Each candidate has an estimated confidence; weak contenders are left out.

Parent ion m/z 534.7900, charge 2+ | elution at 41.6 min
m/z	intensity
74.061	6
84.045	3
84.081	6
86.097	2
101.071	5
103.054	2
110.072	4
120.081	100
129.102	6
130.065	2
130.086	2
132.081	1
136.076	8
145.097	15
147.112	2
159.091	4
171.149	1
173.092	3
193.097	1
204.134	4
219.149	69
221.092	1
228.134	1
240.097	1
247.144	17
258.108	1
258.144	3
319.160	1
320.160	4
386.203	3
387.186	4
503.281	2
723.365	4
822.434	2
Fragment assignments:
y1 147.112
y4 503.281
y6 723.365
y7 822.434
b2 247.144
y1-H2O 129.102
y1-NH3 130.086
y2-H2O 258.144
y3-H2O 386.203
y3-NH3 387.186
a2 219.149
internal-GY-CO 193.097
internal-GY 221.092
internal-VQ 228.134
internal-QE-H2O 240.097
internal-QE 258.108
internal-VGY 320.160
E-H2O immonium 84.045
K-NH3 immonium 84.081
Q immonium 101.071
F immonium 120.081
Y immonium 136.076
Possible identities:
1. FVVGYVQEK - 0.99
Chemical formula: C51H77N11O14
Precursor error: +0.3 ppm
Matched intensity: 84%
Cleavages seen: 4 of 8
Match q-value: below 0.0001
Source protein: Putative tRNA binding domain protein (BG04_1817, A0A0B6ATY1)
Order not fixed by the main ion series: F1-V2, G4-Y5, V6-E8

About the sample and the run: Organism(s): Priestia megaterium NBRC 15308 = ATCC 14581. Experimental condition: strain: NBRC 15308 (ATCC 14581). enzyme=trypsin. What were the spectra measured on? Q Exactive.